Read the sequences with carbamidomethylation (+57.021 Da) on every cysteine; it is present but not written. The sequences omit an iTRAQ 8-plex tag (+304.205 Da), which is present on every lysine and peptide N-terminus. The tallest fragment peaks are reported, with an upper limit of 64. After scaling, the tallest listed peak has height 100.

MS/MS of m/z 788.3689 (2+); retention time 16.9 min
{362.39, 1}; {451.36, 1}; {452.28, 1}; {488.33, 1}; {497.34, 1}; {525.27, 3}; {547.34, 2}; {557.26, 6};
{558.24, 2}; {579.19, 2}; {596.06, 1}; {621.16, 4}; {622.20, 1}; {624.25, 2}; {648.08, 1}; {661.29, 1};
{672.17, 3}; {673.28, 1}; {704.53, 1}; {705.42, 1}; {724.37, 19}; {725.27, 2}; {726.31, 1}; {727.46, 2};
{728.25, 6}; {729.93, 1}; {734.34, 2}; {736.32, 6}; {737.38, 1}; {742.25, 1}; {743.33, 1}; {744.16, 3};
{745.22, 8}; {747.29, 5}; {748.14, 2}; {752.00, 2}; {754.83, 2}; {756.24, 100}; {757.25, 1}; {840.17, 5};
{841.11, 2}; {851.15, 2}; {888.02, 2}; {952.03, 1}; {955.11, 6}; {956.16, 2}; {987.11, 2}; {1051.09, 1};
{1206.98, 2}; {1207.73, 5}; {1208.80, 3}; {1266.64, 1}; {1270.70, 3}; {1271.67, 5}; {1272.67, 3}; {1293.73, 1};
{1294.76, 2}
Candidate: GYVTDDGQGM[Oxidation]GR [0.90]
Modifications: oxidation on M10; Theoretical neutral mass: 1574.7302 Da; Precursor mass error: -4.4 ppm; Explained intensity: 9%; Bonds covered: 4 of 11; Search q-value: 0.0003; From protein: Fragile X messenger ribonucleoprotein 1 (Fmr1, Q80WE1); Observed mass: 1574.723 Da
Explained peaks: y6 (621.16); y7 (736.32); b2 (525.27); b3 (624.25); b5 (840.17); y6 M+1 (622.20); y7 M+1 (737.38); b5 M+1 (841.11)

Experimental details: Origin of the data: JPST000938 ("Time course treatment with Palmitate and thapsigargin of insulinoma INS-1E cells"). Organism(s): Rattus rattus. Sample details: material: INS-1E insulinoma cells; strain: INS-1E. The protein sample was treated with trypsin for digestion. Fragmentation was carried out by CID, with LTQ Orbitrap Velos as the instrument. Fragment m/z values are accurate only to about 0.5.